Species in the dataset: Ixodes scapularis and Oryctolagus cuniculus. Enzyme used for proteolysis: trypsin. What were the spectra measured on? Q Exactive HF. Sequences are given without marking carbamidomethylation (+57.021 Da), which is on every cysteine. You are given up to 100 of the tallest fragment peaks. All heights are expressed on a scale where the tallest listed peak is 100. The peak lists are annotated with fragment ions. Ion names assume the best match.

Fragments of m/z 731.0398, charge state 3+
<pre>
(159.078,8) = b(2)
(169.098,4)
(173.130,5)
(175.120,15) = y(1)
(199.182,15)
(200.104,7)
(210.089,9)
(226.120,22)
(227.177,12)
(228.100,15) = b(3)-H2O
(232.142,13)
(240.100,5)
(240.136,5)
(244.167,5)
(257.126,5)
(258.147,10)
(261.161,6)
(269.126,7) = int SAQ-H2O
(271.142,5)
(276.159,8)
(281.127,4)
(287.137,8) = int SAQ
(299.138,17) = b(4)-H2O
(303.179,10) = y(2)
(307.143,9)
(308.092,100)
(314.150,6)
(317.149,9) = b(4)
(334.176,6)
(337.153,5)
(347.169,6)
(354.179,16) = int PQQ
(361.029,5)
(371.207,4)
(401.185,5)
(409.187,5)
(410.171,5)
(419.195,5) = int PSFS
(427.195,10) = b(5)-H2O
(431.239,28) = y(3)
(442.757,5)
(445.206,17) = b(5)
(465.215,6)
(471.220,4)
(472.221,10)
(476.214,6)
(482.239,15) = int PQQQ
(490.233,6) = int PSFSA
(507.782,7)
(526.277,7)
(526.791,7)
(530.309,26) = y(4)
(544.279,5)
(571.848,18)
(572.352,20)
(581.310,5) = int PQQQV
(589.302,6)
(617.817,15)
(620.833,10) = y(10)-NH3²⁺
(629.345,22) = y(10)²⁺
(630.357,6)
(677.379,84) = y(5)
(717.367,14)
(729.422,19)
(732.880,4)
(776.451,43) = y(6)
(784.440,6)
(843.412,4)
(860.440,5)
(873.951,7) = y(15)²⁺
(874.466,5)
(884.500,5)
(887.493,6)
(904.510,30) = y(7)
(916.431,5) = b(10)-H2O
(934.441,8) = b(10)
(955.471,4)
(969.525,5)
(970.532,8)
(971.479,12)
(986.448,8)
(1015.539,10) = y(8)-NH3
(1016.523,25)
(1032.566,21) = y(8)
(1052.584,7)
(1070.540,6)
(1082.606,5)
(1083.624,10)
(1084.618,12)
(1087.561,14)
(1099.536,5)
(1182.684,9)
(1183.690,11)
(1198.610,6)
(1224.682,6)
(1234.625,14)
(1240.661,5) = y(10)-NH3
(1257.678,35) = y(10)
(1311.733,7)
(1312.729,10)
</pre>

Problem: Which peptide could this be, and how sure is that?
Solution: ASSAQPSFSAPQQQVFVQQR
Match probability: 99%
Close rivals: -

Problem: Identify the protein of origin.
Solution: Cuticular protein, putative (8028330, B7PDK2, Ixodes scapularis), residues 136 to 155.

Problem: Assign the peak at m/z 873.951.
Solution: The identity of the m/z 873.951 peak is y(15)²⁺: the last 15 residues (PSFSAPQQQVFVQQR), charge 2+.